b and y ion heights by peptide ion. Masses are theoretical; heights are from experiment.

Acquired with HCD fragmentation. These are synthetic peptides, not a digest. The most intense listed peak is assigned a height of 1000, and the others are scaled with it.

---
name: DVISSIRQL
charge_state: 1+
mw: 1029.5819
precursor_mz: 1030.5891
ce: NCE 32
peak_mz: [215.103, 260.160, 328.187, 415.219, 416.262, 502.251, 529.346, 616.378, 703.410, 771.436, 816.494, 899.495, 915.562]
h: [160, 60, 250, 100, 90, 70, 70, 80, 70, 400, 50, 120, 1000]
ion: ["b2", "y2", "b3", "b4", "y3", "b5", "y4", "y5", "y6", "b7", "y7", "b8", "y8"]

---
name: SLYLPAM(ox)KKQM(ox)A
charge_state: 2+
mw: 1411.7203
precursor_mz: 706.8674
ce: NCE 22
peak_mz: [201.123, 237.090, 364.187, 365.149, 468.736, 477.271, 525.278, 588.826, 606.809, 662.344, 936.464, 1048.586, 1049.548, 1176.645]
h: [70, 60, 680, 40, 310, 240, 270, 40, 230, 110, 1000, 70, 100, 40]
ion: ["b2", "y2", "b3", "y3", "y8(2+)", "b4", "y9(2+)", "b10(2+)", "y10(2+)", "b11(2+)", "y8", "b9", "y9", "b10"]

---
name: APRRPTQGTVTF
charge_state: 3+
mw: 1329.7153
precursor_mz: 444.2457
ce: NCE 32
peak_mz: [166.086, 267.134, 325.198, 340.204, 404.233, 432.744, 481.299, 483.267, 532.802, 583.325, 965.528]
h: [1000, 270, 10, 20, 30, 70, 30, 830, 820, 610, 20]
ion: ["y1", "y2", "b3", "b6(2+)", "b7(2+)", "b8(2+)", "b4", "b9(2+)", "b10(2+)", "b11(2+)", "b9"]

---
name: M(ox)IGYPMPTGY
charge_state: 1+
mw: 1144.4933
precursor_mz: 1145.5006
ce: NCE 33
peak_mz: [182.081, 239.103, 261.127, 318.148, 340.150, 437.203, 481.212, 568.244, 578.264, 665.296, 709.305, 828.360]
h: [20, 30, 260, 360, 100, 1000, 80, 90, 30, 210, 20, 30]
ion: ["y1", "y2", "b2", "b3", "y3", "y4", "b4", "y5", "b5", "y6", "b6", "y7"]

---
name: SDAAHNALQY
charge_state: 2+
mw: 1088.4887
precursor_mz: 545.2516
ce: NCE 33
peak_mz: [182.081, 203.066, 274.103, 298.625, 310.140, 334.143, 390.685, 482.199, 596.242, 667.279, 780.363, 908.422]
h: [520, 110, 40, 20, 70, 110, 20, 160, 300, 1000, 510, 120]
ion: ["y1", "b2", "b3", "b6(2+)", "y2", "b7(2+)", "b8(2+)", "b5", "b6", "b7", "b8", "b9"]

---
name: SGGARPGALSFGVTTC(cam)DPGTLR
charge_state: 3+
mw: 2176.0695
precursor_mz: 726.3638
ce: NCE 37
peak_mz: [175.119, 202.082, 272.166, 288.203, 384.212, 429.220, 446.272, 529.773, 543.325, 654.332, 658.352, 767.416, 818.383, 854.448, 919.430, 1001.516, 1020.478, 1058.538, 1119.546, 1157.606, 1176.568, 1323.636]
h: [100, 20, 30, 20, 10, 60, 20, 30, 1000, 90, 40, 90, 100, 100, 90, 50, 150, 240, 10, 40, 40, 20]
ion: ["y1", "b3", "y5(2+)", "y2", "b9(2+)", "b5", "y4", "b12(2+)", "y5", "b8", "y6", "b9", "y7", "b10", "y8", "b11", "y9", "b12", "y10", "b13", "y11", "y12"]

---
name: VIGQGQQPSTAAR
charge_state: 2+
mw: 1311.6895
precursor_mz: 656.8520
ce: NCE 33
peak_mz: [175.119, 213.160, 246.156, 270.181, 301.666, 317.193, 398.240, 418.241, 455.261, 505.273, 522.265, 550.776, 583.320, 602.326, 607.318, 711.378, 730.384, 858.443, 915.464, 1043.523, 1100.544, 1213.628]
h: [70, 250, 50, 40, 10, 50, 40, 40, 20, 40, 20, 40, 30, 1000, 40, 30, 300, 100, 530, 40, 570, 10]
ion: ["y1", "b2", "y2", "b3", "y6(2+)", "y3", "b4", "y4", "b5", "y5", "y10(2+)", "y11(2+)", "b6", "y6", "y12(2+)", "b7", "y7", "y8", "y9", "y10", "y11", "y12"]

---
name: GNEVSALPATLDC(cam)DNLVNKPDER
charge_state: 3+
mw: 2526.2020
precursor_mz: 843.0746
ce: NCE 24
peak_mz: [172.072, 301.114, 304.162, 400.183, 487.215, 516.241, 558.252, 644.336, 671.336, 758.379, 844.899, 857.448, 880.418, 928.944, 985.486, 1021.005, 1064.521, 1084.575, 1114.055, 1178.576, 1359.632, 1474.659]
h: [90, 250, 70, 80, 20, 50, 40, 20, 60, 20, 30, 10, 20, 1000, 190, 150, 540, 20, 130, 20, 10, 10]
ion: ["b2", "b3", "y2", "b4", "b5", "y4", "b6", "y5", "b7", "y6", "y14(2+)", "y7", "y15(2+)", "y16(2+)", "y17(2+)", "y18(2+)", "y19(2+)", "y9", "y20(2+)", "y21(2+)", "y11", "y12"]

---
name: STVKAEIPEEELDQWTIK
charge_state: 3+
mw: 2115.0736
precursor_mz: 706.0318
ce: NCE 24
peak_mz: [147.113, 189.087, 260.197, 361.245, 413.737, 416.250, 452.250, 478.258, 487.287, 516.772, 542.780, 547.324, 581.293, 607.301, 616.330, 663.843, 675.382, 694.341, 721.357, 729.414, 750.883, 785.386, 790.409, 878.425, 903.493, 914.970, 928.949, 955.509, 985.491, 1032.536, 1084.552, 1161.579, 1213.595, 1290.621, 1387.674]
h: [153, 35, 94, 129, 71, 12, 71, 35, 24, 24, 94, 141, 24, 129, 141, 24, 129, 565, 24, 1000, 35, 24, 506, 35, 306, 12, 35, 165, 24, 188, 82, 129, 129, 47, 35]
ion: ["y1", "b2", "y2", "y3", "b8(2+)", "b4", "y7(2+)", "b9(2+)", "b5", "y8(2+)", "b10(2+)", "y4", "y9(2+)", "b11(2+)", "b6", "b12(2+)", "y5", "y11(2+)", "b13(2+)", "b7", "y12(2+)", "b14(2+)", "y6", "b15(2+)", "y7", "y15(2+)", "b16(2+)", "b9", "b17(2+)", "y8", "b10", "y9", "b11", "y10", "y11"]